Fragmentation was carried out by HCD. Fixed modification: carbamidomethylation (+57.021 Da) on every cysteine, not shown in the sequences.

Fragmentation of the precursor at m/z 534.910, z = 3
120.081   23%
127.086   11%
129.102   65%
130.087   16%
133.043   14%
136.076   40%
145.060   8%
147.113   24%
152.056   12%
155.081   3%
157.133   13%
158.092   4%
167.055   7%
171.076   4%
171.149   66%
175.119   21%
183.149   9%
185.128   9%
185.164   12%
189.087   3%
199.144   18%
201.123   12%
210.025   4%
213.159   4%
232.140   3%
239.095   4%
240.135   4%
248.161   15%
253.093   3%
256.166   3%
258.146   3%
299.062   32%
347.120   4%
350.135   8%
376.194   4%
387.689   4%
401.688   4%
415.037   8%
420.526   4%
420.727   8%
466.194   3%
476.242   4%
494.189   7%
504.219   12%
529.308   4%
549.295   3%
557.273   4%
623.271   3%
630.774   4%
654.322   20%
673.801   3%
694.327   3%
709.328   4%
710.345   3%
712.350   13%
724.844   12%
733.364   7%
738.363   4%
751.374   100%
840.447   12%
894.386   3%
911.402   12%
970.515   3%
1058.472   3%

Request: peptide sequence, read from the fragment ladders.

From precursor m/z 534.910 and charge 3+, the neutral mass comes to 1601.708 Da.

The y-ion series, read from the C-terminus, with a start of 19.018 (water plus a proton):
y1 147.113: +128.095 = K
y2 248.161: +101.048 = T
y? 557.273: +309.112 = a stretch of undetermined residues
y? 654.322: +97.049 = P
y? 751.374: +97.052 = P
y? 911.402: +160.028 = C(+57.02)
y? 1058.472: +147.070 = F
Beyond the last y ion, up to the whole peptide (MH+): 544.24 = a stretch of undetermined residues

b series | from N-terminus | start H+ (1.007):
b2 199.144: +198.137 = maybe V + V
b3 256.166: +57.022 = G

Given the precursor mass, the b ion at 256.166 and the y ion at 1058.472 break bonds that are 289.08 apart: possibly C(+57.02) + E (order not shown)

What the steps support is [198.137]G[289.08]FCPP[309.112]TK; they leave the rest open.

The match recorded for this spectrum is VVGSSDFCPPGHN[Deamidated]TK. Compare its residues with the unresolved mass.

198.137 Da is VV, whose residues add up to 198.137.
289.08 Da is SSD, whose residues add up to 289.091.
309.112 Da is GHN[Deamidated], whose residues add up to 309.107.
Whole peptide: calculated 1601.714 Da, measured 1601.708.

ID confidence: very high, 99%
Marked peaks:
751.374,y7+
171.149,a2+
129.102,y1-H2O+
147.113,y1+
120.081,F immonium
654.322,y6+
199.144,b2+
130.087,y1-NH3+
248.161,y2+
133.043,C(cam) immonium
911.402,y8+
504.219,PPGHN[Deamidated] internal
127.086,PG-CO internal
145.060,GS internal
350.135,SDF internal
733.364,y7-H2O+
376.194,y7++
347.120,GSSD internal
630.774,y11++
557.273,y5+
253.093,HN[Deamidated] internal
155.081,PG internal
894.386,y8-NH3+
256.166,b3+
1058.472,y9+